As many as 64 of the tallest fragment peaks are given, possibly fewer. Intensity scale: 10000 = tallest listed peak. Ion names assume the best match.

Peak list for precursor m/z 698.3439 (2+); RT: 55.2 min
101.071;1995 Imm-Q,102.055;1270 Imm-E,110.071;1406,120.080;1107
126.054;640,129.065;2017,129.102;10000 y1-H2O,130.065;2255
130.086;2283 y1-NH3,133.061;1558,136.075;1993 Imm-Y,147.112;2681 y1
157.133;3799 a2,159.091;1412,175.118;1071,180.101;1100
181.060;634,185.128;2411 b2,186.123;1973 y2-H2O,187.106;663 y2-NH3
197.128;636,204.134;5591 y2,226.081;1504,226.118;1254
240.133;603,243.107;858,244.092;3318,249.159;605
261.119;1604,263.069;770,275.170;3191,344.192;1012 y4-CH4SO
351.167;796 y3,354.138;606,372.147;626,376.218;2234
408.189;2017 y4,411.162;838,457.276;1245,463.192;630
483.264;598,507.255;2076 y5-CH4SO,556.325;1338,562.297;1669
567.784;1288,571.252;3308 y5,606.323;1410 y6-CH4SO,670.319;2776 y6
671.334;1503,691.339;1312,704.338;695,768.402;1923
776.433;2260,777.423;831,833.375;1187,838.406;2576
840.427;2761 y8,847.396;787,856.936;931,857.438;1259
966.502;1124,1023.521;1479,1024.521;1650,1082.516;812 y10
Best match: ALENQGIVYGM[Oxidation]GK
Assignment confidence: good
Runners-up: none close
PTMs: oxidation on M11
Formula: C60H98N16O20S
Calculated mass: 1394.6864 Da
Error: -9.4 ppm
Intensity explained: 47%
Backbone bonds with an ion: 9 of 12
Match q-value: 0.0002
Protein: Uncharacterized protein (MEDL_59211, A0A8S3ULT0)
Residues: 254-266
Order not shown by the fragments: A1-L2, N4-Q5, G6-I7
Probable co-eluting peptide: GADQGKFEWTAGK, 2+, precursor 697.84. Ions: b2 129.065, b3 244.092, y3 275.170, b4 372.147, y4 376.218, y5 562.297, y6 691.339, b7 704.338, b8 833.375, y7 838.406, y8 966.502, y9 1023.521

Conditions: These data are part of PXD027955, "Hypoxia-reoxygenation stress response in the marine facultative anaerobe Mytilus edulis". Source species: Mytilus edulis. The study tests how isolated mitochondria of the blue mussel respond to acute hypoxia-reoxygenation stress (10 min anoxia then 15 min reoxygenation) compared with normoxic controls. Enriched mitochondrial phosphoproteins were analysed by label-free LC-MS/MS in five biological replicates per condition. The sample: material: digestive gland mitochondria; extract: phosphoprotein enrichment; treatment: normoxic control. Cleaved with trypsin. Note that the instrument was Q Exactive.